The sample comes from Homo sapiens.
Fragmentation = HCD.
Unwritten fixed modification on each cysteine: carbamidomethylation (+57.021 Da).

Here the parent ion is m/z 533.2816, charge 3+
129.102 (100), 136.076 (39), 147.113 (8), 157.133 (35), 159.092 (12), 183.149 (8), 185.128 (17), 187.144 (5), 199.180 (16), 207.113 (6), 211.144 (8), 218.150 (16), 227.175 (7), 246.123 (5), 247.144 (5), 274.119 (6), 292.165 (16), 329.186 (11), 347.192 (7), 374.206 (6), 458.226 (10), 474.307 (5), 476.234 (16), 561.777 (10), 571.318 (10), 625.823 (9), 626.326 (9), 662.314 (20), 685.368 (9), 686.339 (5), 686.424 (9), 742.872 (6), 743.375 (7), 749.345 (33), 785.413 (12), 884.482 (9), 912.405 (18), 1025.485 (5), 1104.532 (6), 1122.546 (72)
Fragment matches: y1 = 147.113 | y2 = 218.150 | y3 = 347.192 | y4 = 476.234 | y5 = 662.314 | y6 = 749.345 | y7 = 912.405 | y8 = 1025.485 | y9 = 1122.546 | y9^2+ = 561.777 | y10^2+ = 625.823 | y12^2+ = 742.872 | b2 = 185.128 | b6 = 686.424 | b10^2+ = 626.326 | y1-H2O = 129.102 | y4-H2O = 458.226 | y9-H2O = 1104.532 | a2 = 157.133 | int PL-CO = 183.149 | int PL = 211.144 | int SW-CO = 246.123 | int SW = 274.119 | int YK = 292.165 | int PLY = 374.206 | immonium Y = 136.076 | immonium W = 159.092 | y12^2+ M+1 = 743.375
Proposed sequence: LAYKPLYSWEEAK 0.99
Modified residues: none; Theoretical neutral mass: 1596.8188 Da; Share of listed intensity explained: 84%; Measured neutral mass: 1596.823 Da; Order taken from the database: none